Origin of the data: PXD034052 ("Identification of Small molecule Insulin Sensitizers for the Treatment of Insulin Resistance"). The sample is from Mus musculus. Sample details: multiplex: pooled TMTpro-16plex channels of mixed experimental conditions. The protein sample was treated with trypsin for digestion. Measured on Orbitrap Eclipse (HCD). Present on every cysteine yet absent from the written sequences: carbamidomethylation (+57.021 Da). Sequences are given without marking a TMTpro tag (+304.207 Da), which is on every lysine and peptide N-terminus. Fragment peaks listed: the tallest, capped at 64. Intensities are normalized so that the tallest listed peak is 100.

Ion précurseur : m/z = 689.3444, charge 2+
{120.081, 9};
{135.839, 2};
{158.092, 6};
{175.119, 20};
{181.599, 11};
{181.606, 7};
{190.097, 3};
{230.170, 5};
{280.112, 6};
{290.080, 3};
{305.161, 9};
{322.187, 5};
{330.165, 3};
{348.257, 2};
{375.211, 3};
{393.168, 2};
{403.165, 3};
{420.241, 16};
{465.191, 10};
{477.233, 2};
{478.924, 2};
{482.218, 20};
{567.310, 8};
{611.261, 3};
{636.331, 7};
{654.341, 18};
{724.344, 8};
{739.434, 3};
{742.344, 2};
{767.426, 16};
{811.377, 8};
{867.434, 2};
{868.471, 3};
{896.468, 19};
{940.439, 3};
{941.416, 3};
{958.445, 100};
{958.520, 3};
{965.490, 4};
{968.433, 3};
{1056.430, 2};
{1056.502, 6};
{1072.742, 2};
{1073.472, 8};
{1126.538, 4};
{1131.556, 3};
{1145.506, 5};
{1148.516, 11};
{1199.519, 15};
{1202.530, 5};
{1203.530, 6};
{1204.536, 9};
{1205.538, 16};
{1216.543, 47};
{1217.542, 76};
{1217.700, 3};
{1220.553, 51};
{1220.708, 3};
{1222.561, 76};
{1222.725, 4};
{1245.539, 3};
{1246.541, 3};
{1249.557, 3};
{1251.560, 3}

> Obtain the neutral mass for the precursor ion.
1376.674 Da, i.e. (m/z − 1.00728) × 2.

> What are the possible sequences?
DFSLECFR (very strong)

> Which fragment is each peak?
m/z 120.081: F immonium
m/z 158.092: y1-17
m/z 175.119: y1
m/z 290.080: int EC
m/z 305.161: y2-17
m/z 322.187: y2
m/z 330.165: int SLE
m/z 403.165: int LEC
m/z 420.241: b1
m/z 465.191: y3-17
m/z 477.233: int FSLE
m/z 482.218: y3
m/z 567.310: b2
m/z 611.261: y4
m/z 636.331: b3-18
m/z 654.341: b3
m/z 724.344: y5
m/z 739.434: a4
m/z 767.426: b4
m/z 811.377: y6
m/z 868.471: a5
m/z 896.468: b5
m/z 940.439: y7-18
m/z 941.416: y7-17
m/z 958.445: y7
m/z 1056.502: b6

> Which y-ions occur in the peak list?
y1, y2, y3, y4, y5, y6 and y7.

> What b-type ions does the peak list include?
b1, b2, b3, b4, b5 and b6.

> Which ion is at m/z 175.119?
The signal at m/z 175.119 corresponds to y1, namely the last residue (R), charge 1+.

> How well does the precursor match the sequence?
The mass error is +1.7 ppm, as the calculated m/z is 689.3432.